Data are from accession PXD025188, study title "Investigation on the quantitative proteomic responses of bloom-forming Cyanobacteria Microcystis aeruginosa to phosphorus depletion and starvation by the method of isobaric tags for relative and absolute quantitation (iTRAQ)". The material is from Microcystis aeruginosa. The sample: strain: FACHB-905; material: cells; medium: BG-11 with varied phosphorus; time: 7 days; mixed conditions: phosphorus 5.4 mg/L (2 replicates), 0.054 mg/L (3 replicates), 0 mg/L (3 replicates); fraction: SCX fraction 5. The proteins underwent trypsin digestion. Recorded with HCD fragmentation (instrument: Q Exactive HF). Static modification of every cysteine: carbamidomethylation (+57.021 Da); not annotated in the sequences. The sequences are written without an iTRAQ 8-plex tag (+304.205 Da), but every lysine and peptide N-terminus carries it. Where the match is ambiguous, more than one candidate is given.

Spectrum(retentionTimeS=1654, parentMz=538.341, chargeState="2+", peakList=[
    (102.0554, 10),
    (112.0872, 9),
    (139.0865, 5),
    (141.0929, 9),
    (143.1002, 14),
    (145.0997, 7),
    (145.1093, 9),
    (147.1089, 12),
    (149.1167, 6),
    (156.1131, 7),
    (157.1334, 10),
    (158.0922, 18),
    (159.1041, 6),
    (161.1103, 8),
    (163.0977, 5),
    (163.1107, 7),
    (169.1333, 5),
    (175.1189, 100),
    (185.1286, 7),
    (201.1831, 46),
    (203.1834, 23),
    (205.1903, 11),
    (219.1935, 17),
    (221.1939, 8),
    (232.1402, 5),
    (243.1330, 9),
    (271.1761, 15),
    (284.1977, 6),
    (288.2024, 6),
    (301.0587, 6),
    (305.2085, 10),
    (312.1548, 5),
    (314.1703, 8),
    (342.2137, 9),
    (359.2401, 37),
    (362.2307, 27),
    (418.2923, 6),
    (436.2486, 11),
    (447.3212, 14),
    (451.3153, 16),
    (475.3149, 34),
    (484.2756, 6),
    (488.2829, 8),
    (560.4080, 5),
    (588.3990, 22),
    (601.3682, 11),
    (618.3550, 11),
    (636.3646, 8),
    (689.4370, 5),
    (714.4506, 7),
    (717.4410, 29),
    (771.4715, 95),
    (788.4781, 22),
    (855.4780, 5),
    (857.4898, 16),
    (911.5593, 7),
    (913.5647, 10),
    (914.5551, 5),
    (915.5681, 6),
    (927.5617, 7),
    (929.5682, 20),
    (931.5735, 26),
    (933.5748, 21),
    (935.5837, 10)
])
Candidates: {"GLLEAIR": "secure"}
PTMs: only the fixed ones; Molecular formula: C41[13C]7H86N13[15N]O13; Cleavages seen: 6 of 6; From protein: Anthranilate synthase component 1 (trpE, B0JGZ9); Position in protein: 497-503; Species: Microcystis aeruginosa; Neutral mass: 1074.667 Da
Peaks accounted for: {"102.0554": "imm(E)", "112.0872": "imm(R-17)", "158.0922": "y1-17", "175.1189": "y1", "271.1761": "y2-17", "288.2024": "y2", "314.1703": "int(LEA)", "342.2137": "y3-17", "359.2401": "y3", "362.2307": "b1", "447.3212": "a2", "475.3149": "b2", "488.2829": "y4", "560.4080": "a3", "588.3990": "b3", "601.3682": "y5", "714.4506": "y6", "717.4410": "b4", "788.4781": "b5"}